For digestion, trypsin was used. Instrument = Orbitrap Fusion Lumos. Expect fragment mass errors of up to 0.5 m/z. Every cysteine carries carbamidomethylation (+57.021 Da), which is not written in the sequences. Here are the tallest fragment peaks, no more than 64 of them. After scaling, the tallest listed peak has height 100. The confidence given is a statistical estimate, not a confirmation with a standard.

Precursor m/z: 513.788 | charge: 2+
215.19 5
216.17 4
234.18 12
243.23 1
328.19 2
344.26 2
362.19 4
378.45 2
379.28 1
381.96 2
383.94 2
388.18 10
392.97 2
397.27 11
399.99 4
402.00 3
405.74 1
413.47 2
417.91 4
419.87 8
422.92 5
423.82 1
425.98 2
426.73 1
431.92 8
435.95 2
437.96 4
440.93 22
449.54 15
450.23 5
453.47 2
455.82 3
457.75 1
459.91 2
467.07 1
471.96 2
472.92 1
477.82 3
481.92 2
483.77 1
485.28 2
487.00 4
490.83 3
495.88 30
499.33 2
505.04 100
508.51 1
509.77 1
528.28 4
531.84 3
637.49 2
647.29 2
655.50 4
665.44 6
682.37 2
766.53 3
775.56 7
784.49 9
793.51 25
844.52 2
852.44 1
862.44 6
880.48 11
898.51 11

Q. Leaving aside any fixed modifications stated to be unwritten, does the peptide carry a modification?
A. No, nothing to report.

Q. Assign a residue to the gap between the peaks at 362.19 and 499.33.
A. The difference is 137.14, which corresponds to histidine (H), residue mass 137.06.

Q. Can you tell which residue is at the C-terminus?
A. Lysine (K)

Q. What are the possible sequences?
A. EIERHKSK [0.99]

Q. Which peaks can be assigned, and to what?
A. 505.04 -> p-H2O²⁺; 793.51 -> b6; 449.54 -> y7²⁺; 234.18 -> y2; 397.27 -> b6²⁺; 880.48 -> b7; 784.49 -> y6; 775.56 -> b6-H2O; 665.44 -> b5; 862.44 -> b7-H2O; 215.19 -> a2; 655.50 -> y5; 362.19 -> y3; 528.28 -> b4; 766.53 -> y6-H2O; 647.29 -> b5-H2O; 499.33 -> y4; 328.19 -> y5²⁺

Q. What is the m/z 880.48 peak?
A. That's b7 at m/z 880.48, in other words the first 7 residues (EIERHKS), charge 1+.

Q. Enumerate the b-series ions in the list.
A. b4, b5, b6 and b7.